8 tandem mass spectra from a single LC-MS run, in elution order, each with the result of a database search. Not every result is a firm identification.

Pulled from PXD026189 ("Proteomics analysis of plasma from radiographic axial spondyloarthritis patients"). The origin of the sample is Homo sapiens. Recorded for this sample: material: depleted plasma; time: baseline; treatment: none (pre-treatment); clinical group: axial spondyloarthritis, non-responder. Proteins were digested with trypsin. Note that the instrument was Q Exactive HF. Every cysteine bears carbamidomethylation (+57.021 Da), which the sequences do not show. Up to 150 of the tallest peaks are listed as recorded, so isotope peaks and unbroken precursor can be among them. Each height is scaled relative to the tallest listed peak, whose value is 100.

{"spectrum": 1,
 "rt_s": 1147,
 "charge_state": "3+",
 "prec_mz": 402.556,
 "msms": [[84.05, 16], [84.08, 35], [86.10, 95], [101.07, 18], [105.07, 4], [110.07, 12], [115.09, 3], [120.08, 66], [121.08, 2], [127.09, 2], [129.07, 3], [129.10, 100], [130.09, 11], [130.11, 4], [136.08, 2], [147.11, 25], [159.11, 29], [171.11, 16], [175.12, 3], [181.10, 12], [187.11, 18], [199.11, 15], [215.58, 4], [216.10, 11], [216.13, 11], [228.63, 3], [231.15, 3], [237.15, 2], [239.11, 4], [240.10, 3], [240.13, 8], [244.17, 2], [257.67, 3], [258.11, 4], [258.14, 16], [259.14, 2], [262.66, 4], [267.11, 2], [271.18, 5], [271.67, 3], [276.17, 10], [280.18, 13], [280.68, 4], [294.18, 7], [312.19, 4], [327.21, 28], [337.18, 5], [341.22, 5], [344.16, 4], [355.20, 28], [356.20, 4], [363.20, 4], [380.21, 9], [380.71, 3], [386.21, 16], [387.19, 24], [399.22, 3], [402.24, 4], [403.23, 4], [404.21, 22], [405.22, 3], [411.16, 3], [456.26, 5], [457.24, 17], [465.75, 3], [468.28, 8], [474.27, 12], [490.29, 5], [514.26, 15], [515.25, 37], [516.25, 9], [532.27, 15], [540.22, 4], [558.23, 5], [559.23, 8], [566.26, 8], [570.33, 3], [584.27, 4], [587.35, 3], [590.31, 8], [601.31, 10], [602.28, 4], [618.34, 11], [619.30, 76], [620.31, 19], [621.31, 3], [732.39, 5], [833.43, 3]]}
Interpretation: FKPTLSQQQ(deam)K - 75% / FKPTLSQQ(deam)QK - 20%
The site of the modification is ambiguous.
Identified fragments (first sequence): 84.05 is imm. Q-NH3, 84.08 is imm. K-NH3, 86.10 is imm. L/I, 101.07 is imm. Q, 120.08 is imm. F, 121.08 is imm. F 13C, 129.10 is y1-H2O, 130.09 is y1-NH3, 130.11 is y1-H2O 13C, 147.11 is y1, 171.11 is internal PT-CO, 181.10 is internal PT-H2O, 199.11 is internal PT, 216.10 is internal SQ, 228.63 is b4-H2O++, 258.11 is internal QQ(deam), 258.14 is y2-H2O, 259.14 is y2-H2O 13C, 276.17 is b2, 294.18 is b5++, 312.19 is internal PTL, 344.16 is internal SQQ, 386.21 is y3-H2O, 387.19 is y3-NH3, 399.22 is internal PTLS, 404.21 is y3, 405.22 is y3 13C, 456.26 is b4-H2O, 457.24 is b4-NH3, 465.75 is b8++, 474.27 is b4, 514.26 is y4-H2O, 515.25 is y4-NH3, 516.25 is y4-NH3 13C, 532.27 is y4, 570.33 is b5-NH3, 587.35 is b5, 602.28 is y5-NH3, 619.30 is y5, 620.31 is y5 13C, 621.31 is y5 13C2, 732.39 is y6, 833.43 is y7

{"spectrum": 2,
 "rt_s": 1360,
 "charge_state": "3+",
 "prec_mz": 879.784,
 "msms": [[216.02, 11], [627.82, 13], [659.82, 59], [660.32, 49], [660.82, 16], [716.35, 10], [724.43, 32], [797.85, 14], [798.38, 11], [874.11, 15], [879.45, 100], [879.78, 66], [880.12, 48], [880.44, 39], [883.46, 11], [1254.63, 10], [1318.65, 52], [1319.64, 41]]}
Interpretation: no reliable match

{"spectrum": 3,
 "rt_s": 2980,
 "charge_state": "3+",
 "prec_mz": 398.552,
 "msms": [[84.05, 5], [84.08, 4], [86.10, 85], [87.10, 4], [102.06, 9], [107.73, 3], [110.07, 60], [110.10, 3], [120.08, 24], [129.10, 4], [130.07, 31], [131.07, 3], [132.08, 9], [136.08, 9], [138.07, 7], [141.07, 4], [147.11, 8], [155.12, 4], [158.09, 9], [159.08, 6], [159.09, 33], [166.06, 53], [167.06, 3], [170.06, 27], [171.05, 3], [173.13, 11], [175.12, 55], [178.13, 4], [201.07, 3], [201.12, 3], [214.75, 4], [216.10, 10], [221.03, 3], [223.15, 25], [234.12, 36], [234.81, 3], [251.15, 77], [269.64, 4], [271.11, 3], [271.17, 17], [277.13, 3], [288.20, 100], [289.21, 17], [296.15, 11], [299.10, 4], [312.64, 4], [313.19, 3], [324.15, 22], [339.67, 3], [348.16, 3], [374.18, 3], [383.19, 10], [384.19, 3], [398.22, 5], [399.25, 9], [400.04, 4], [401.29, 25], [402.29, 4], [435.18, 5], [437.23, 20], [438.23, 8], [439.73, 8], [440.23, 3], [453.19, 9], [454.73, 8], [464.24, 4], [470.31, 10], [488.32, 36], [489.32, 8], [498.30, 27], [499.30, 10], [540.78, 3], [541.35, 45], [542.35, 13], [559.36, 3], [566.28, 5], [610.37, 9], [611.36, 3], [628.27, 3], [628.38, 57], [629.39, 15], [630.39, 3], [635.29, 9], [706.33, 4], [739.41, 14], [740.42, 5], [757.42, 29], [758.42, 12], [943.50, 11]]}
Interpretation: IHWES(-h2o)ASLLR - 85% / none of these - 15%
Identified fragments: 84.05 is imm. E-H2O, 86.10 is imm. L/I, 87.10 is imm. L/I 13C, 102.06 is imm. E, 110.07 is imm. H, 141.07 is internal S(-h2o)A, 158.09 is y1-NH3, 159.08 is internal AS, 159.09 is imm. W, 173.13 is internal SL-CO, 175.12 is y1, 201.12 is internal SL, 223.15 is a2, 251.15 is b2, 271.17 is y2-NH3, 288.20 is y2, 289.21 is y2 13C, 296.15 is internal HW-CO, 324.15 is internal HW, 401.29 is y3, 402.29 is y3 13C, 435.18 is internal HWE-H2O, 437.23 is b3, 438.23 is b3 13C, 453.19 is internal HWE, 470.31 is y4-H2O, 488.32 is y4, 489.32 is y4 13C, 540.78 is y9++, 541.35 is y5-H2O, 542.35 is y5-H2O 13C, 559.36 is y5, 566.28 is b4, 610.37 is y6-H2O, 611.36 is y6-NH3, 628.38 is y6, 635.29 is b5, 706.33 is b6, 739.41 is y7-H2O, 740.42 is y7-H2O 13C, 757.42 is y7, 758.42 is y7 13C, 943.50 is y8

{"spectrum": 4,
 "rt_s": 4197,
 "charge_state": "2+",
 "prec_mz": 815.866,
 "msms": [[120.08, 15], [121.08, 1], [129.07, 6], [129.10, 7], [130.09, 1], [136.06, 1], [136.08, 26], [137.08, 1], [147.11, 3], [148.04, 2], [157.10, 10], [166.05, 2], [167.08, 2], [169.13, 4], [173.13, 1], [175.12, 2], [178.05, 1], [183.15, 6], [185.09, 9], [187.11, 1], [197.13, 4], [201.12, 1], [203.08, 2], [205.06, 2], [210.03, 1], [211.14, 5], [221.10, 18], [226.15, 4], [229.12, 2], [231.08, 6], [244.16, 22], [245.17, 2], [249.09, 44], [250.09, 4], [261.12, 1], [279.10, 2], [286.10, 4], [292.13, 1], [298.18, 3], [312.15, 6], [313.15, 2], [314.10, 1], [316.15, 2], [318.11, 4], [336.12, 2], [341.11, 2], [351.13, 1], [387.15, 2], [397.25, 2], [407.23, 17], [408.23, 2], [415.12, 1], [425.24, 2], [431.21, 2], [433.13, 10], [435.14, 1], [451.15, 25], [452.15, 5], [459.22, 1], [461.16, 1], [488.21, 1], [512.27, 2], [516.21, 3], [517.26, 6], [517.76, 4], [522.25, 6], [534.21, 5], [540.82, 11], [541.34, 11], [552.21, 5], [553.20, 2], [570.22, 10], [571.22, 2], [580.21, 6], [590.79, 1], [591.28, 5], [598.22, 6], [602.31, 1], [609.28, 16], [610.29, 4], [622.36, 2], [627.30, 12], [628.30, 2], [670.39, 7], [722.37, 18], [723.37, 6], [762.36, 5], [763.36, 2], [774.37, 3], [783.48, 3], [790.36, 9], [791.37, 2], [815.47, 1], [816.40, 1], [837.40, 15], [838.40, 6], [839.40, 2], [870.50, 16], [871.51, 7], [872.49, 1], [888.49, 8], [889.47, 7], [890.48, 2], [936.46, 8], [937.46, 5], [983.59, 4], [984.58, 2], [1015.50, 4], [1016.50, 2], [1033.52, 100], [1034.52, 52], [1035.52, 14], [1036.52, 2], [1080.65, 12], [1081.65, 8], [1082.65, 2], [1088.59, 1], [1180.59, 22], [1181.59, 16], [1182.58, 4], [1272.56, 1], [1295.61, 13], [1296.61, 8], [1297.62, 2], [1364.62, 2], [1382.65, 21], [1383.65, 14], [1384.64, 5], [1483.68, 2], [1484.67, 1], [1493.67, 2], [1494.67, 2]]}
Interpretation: M(ox)TSN(deam)FPVDLSDYPK - 99%
Identified fragments: 120.08 is imm. F, 121.08 is imm. F 13C, 129.10 is y1-H2O, 130.09 is y1-NH3, 136.08 is imm. Y, 137.08 is imm. Y 13C, 147.11 is y1, 169.13 is internal PV-CO, 173.13 is internal LS-CO, 185.09 is b2-CH4SO, 197.13 is internal PV, 201.12 is internal LS, 221.10 is a2, 226.15 is y2-H2O, 229.12 is internal DL, 231.08 is b2-H2O, 244.16 is y2, 245.17 is y2 13C, 249.09 is b2, 250.09 is b2 13C, 261.12 is internal YP, 279.10 is internal DY, 312.15 is internal PVD, 313.15 is internal PVD 13C, 316.15 is internal DLS, 318.11 is b3-H2O, 336.12 is b3, 387.15 is b4-CH4SO, 407.23 is y3, 408.23 is y3 13C, 425.24 is internal PVDL, 433.13 is b4-H2O, 451.15 is b4, 452.15 is b4 13C, 459.22 is internal N(deam)FPV, 512.27 is internal PVDLS, 517.26 is y9++, 517.76 is y9++ 13C, 522.25 is y4, 570.22 is a5, 580.21 is b5-H2O, 590.79 is y10++, 591.28 is y5-H2O, 598.22 is b5, 609.28 is y5, 610.29 is y5 13C, 627.30 is internal PVDLSD, 628.30 is internal PVDLSD 13C, 722.37 is y6, 723.37 is y6 13C, 837.40 is y7, 838.40 is y7 13C, 839.40 is y7 13C2, 936.46 is y8, 937.46 is y8 13C, 1015.50 is y9-H2O, 1016.50 is y9-H2O 13C, 1033.52 is y9, 1034.52 is y9 13C, 1035.52 is y9 13C2, 1036.52 is y9 13C3, 1180.59 is y10, 1181.59 is y10 13C, 1295.61 is y11, 1296.61 is y11 13C, 1297.62 is y11 13C2, 1364.62 is y12-H2O, 1382.65 is y12, 1383.65 is y12 13C, 1384.64 is y12 13C2, 1483.68 is y13, 1484.67 is y13 13C

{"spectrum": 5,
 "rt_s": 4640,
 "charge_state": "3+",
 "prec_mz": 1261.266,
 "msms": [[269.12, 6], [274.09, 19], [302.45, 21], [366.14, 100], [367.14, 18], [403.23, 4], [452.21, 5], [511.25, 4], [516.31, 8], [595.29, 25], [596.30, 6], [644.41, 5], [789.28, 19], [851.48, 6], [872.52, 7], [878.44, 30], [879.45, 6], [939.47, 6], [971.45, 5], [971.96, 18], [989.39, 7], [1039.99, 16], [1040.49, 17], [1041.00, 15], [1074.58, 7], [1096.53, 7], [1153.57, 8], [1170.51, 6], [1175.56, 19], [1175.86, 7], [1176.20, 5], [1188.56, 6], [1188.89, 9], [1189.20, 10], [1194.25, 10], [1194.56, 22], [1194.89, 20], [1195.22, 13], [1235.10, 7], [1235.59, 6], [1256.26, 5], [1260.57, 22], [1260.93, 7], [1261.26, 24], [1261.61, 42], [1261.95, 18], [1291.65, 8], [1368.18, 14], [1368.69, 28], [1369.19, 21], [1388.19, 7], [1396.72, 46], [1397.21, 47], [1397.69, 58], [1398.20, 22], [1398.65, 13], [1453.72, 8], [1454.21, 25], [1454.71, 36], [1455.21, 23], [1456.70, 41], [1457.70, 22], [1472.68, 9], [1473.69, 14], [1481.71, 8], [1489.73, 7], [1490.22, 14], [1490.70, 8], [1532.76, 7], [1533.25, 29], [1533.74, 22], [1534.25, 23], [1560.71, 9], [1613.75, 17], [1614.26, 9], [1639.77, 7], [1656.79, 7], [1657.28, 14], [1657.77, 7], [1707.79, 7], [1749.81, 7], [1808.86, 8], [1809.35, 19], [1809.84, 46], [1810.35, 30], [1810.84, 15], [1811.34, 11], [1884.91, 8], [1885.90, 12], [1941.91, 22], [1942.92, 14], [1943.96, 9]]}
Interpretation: SLGPN(deam)SCSANGPGLYLIHGPN(deam)LYCYSDVEKLNAAK - 55% / SLGPN(deam)SCSAN(deam)GPGLYLIHGPNLYCYSDVEKLNAAK - 35%
The site of the modification is ambiguous.
Identified fragments (first sequence): 269.12 is internal NGP, 403.23 is y4, 452.21 is b5-H2O, 516.31 is y5, 644.41 is y6, 872.52 is y8, 971.96 is y17++, 989.39 is b10, 1074.58 is y10, 1153.57 is y20++, 1194.56 is y33+++, 1194.89 is y33+++ 13C, 1195.22 is y33+++ 13C2, 1235.10 is y21++, 1261.26 is parent+++, 1291.65 is y22++, 1368.69 is y24++, 1369.19 is y24++ 13C, 1388.19 is y25-H2O++, 1397.69 is y12, 1454.21 is y26++, 1454.71 is y26++ 13C, 1455.21 is y26++ 13C2, 1489.73 is y27++, 1490.22 is y27++ 13C, 1533.25 is y28++, 1533.74 is y28++ 13C, 1534.25 is y28++ 13C2, 1560.71 is y13, 1656.79 is y30++, 1657.28 is y30++ 13C, 1657.77 is y30++ 13C2, 1809.84 is b34-NH3++, 1810.35 is b34-NH3++ 13C, 1885.90 is y16

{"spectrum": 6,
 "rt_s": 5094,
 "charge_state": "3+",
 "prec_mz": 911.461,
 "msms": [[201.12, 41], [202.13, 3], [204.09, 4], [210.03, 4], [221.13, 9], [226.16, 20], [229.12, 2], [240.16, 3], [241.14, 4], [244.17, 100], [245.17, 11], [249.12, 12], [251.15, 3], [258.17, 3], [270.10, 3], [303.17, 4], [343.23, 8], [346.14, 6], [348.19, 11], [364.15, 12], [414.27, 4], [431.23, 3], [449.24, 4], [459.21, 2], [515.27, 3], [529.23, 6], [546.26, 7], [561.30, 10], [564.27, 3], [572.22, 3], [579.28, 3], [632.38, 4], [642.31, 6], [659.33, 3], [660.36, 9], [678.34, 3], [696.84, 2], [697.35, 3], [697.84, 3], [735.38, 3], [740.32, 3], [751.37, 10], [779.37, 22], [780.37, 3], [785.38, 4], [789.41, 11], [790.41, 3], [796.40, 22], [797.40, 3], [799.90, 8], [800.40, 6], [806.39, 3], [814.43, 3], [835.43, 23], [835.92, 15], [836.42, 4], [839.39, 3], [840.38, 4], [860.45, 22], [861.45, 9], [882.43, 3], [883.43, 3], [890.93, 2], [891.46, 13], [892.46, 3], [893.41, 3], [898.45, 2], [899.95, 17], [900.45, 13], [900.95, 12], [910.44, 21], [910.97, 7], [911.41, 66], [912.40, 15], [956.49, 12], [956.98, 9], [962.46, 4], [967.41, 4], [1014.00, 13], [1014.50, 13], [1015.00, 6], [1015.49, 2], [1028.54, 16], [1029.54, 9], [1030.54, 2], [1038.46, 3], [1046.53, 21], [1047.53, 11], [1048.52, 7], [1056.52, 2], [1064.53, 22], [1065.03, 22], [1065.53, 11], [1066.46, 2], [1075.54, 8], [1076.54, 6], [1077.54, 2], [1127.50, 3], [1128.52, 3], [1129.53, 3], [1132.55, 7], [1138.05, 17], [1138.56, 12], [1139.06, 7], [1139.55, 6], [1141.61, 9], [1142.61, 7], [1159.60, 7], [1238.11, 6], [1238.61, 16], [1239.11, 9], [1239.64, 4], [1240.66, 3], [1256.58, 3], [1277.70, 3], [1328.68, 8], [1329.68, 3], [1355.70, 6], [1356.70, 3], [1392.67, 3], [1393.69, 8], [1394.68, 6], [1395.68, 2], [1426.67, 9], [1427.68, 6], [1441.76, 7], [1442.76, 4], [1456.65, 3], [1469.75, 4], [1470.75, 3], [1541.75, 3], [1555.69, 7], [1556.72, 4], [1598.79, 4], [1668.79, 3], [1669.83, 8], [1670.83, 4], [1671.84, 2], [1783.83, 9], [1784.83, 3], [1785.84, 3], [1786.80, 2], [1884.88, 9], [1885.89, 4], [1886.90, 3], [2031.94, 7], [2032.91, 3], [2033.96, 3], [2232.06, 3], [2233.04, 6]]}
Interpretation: unknown

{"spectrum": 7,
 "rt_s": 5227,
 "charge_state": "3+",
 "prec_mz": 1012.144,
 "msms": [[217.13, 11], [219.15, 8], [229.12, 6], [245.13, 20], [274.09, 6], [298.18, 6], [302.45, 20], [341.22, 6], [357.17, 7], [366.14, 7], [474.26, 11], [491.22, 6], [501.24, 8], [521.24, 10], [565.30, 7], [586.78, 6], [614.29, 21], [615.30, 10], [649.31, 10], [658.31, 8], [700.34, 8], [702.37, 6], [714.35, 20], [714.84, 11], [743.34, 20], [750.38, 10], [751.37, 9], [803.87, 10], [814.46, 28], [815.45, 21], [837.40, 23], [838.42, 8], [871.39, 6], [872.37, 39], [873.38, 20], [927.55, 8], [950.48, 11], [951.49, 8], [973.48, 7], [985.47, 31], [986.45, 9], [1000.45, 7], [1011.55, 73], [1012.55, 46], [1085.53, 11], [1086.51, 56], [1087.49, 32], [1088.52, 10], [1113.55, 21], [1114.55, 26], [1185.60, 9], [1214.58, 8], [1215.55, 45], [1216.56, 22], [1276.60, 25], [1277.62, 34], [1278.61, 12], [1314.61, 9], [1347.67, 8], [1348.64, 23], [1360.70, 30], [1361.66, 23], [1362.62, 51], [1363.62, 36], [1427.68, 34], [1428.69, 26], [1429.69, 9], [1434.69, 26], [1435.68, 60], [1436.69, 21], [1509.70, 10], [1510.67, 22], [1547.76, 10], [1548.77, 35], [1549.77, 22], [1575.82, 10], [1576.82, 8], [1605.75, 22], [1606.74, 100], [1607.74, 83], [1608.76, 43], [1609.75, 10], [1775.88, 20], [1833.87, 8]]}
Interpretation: YDKNQDVHSINLPFFETLQ(deam)EYFER as its M+1 isotope - 90%
Identified fragments: 217.13 is internal PF-CO, 245.13 is internal PF, 341.22 is internal INL, 521.24 is b4, 614.29 is y4, 714.35 is b12++, 714.84 is b12++ 13C, 743.34 is y5, 803.87 is y12++, 872.37 is y6, 985.47 is y7, 1000.45 is b8, 1086.51 is y8, 1087.49 is b9, 1215.55 is y9, 1216.56 is y9 13C, 1314.61 is b11, 1362.62 is y10, 1363.62 is y10 13C, 1427.68 is b12, 1428.69 is b12 13C, 1429.69 is b12 13C2, 1435.68 is y23++, 1509.70 is y11, 1606.74 is y12, 1607.74 is y12 13C, 1608.76 is y12 13C2, 1609.75 is y12 13C3, 1833.87 is y14

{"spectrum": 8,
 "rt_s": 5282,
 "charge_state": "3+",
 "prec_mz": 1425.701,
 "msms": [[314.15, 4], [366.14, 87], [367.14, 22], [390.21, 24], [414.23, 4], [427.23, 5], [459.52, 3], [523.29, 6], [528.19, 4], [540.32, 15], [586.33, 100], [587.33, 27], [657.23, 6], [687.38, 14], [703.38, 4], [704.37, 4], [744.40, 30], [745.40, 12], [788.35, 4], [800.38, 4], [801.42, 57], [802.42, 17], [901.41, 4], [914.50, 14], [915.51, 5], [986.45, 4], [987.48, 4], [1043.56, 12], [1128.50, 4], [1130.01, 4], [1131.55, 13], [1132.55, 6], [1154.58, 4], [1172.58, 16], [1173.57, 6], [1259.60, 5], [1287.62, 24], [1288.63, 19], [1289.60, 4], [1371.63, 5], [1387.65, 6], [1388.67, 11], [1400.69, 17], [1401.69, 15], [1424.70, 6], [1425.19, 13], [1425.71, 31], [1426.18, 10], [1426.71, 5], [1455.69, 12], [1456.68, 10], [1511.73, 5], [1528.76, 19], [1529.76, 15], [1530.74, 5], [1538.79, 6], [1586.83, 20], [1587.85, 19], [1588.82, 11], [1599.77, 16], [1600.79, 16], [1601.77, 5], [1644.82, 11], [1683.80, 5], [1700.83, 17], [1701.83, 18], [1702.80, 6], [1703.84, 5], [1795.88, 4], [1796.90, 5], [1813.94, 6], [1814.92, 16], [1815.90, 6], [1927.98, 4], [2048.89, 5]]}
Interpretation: QGQIIYNWQGAQ(deam)STQDEVAASAILTAQLDEELGGTPVQSR as its M+1 isotope - 75% / QGQIIYNWQGAQSTQ(deam)DEVAASAILTAQLDEELGGTPVQSR as its M+1 isotope - 15% / none of these - 10%
Identified fragments (first sequence): 314.15 is b3, 390.21 is y3, 414.23 is internal LTAQ, 427.23 is b4, 523.29 is b5-NH3, 540.32 is b5, 586.33 is y5, 587.33 is y5 13C, 687.38 is y6, 703.38 is b6, 744.40 is y7, 745.40 is y7 13C, 800.38 is b7-NH3, 801.42 is y8, 802.42 is y8 13C, 914.50 is y9, 915.51 is y9 13C, 1043.56 is y10, 1131.55 is b9, 1132.55 is b9 13C, 1154.58 is y11-H2O, 1172.58 is y11, 1259.60 is b11, 1287.62 is y12, 1288.63 is y12 13C, 1371.63 is b12-NH3, 1388.67 is b12, 1400.69 is y13, 1401.69 is y13 13C, 1511.73 is y14-NH3, 1528.76 is y14, 1529.76 is y14 13C, 1599.77 is y15, 1683.80 is y16-NH3, 1700.83 is y16, 1701.83 is y16 13C, 1795.88 is y17-H2O, 1813.94 is y17